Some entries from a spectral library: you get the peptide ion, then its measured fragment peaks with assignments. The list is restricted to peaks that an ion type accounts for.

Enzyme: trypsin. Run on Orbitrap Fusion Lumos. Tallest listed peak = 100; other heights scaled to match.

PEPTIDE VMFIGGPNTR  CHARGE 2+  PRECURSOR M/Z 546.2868
120.08[17%][imm F] 175.12[64%][y1] 203.12[39%][a2] 231.12[28%][b2] 378.18[13%][b3]
544.28[13%][y5] 601.30[100%][y6] 714.39[42%][y7] 861.46[68%][y8]
Certainty: 99%

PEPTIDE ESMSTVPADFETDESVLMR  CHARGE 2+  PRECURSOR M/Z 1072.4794
104.05[6%][imm M] 175.12[16%][y1] 217.08[7%][b2] 330.11[12%][b3-H2O] 605.34[7%][y5]
734.39[18%][y6] 950.46[9%][y8] 1079.50[5%][y9] 1226.57[21%][y10] 1341.60[9%][y11]
1412.63[6%][y12] 1509.69[100%][y13]
Certainty: 99%